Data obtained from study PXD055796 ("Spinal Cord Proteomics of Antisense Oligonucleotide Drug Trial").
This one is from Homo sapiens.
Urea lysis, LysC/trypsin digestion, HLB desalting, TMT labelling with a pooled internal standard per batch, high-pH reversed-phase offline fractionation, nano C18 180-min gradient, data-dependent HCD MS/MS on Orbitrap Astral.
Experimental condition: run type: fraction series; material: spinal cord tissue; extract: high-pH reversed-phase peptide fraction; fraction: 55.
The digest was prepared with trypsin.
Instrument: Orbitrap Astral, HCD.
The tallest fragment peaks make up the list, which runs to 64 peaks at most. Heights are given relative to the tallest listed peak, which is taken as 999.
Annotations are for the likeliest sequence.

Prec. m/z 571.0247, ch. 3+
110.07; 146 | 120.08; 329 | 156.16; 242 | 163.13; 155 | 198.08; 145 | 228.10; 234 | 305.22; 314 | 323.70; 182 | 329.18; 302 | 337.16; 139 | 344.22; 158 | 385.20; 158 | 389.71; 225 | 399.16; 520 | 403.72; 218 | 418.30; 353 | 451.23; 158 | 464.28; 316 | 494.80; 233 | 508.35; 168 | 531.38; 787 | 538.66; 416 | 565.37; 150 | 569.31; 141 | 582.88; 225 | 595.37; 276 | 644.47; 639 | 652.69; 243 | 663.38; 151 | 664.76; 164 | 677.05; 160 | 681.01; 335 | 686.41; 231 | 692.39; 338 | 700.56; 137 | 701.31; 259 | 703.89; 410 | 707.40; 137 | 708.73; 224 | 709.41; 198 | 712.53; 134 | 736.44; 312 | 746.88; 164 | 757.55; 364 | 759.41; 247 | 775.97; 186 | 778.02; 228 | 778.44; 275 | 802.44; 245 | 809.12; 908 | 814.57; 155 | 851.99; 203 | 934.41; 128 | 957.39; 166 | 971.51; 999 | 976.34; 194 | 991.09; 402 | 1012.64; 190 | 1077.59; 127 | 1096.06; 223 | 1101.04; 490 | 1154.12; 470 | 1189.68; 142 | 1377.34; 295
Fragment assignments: y2 +GK(+304.21) (508.35); y3 +S (595.37); y4 +N (709.41); b1 +(+304.21)-L (418.30); b2 +L (531.38); b3 +L (644.47); b4 +L (757.55); b5 +G (814.57); y4-NH3 (692.39); y5-H2O (778.44)
Candidate: (+304.21)-LLLLGTSNSGK(+304.21)
Confidence: firm
Modified residues: a TMTpro tag on the N-terminus and a TMTpro tag on K11 | Molecular formula: C64[13C]14H137N15[15N]4O22 | Share of listed intensity explained: 20% | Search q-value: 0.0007 | Protein: Guanine nucleotide-binding protein G(z) subunit alpha (GNAZ, P19086)